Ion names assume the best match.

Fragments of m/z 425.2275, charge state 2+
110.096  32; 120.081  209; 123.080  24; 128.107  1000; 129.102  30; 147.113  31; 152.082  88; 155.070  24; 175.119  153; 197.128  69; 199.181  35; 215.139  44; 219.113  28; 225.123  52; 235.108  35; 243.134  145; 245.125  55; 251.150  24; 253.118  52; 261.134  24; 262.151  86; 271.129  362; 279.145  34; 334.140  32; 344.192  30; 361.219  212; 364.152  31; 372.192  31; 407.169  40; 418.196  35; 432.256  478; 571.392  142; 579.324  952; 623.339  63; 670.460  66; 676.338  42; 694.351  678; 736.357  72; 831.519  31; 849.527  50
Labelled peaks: 175.12 (y1) | 262.15 (y2) | 361.22 (y3) | 432.26 (y4) | 579.32 (y5) | 694.35 (y6) | 271.13 (b2) | 418.20 (b3) | 245.13 (y2-NH3) | 344.19 (y3-NH3) | 676.34 (y6-H2O) | 253.12 (b2-H2O) | 128.11 (a1) | 243.13 (a2) | 219.11 (int. FA) | 334.14 (int. DFA) | 120.08 (immonium F)
Interpretation: [Acetyl]-LDFAVSR
Probability correct: 0.85
Competing matches: another sequence or form 0.15
Monoisotopic mass: 848.4392 Da
Bonds covered: 6 of 6
Stretches of unproven order: none

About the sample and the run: The origin of the sample is Nicotiana benthamiana. Formaldehyde-fixed leaves; FANS then FAPS of CoilinA-GFP particles, ultracentrifugation; or TurboID biotin labelling with streptavidin enrichment. SDS-PAGE in-gel digestion, C18 StageTips; nanoLC-MS/MS on Exploris 480 (top20 HCD) or Q Exactive HF (top7). Recorded for this sample: material: leaf nuclear fractions and isolated Cajal bodies; extract: fluorescence-activated sorted nuclei and particles, crosslink reversed; method: label-free, Orbitrap Exploris 480, top20 HCD; pooled peak list. The peptides result from digestion with trypsin. Fragments with a clear isotope pattern were recalculated as singly charged ions.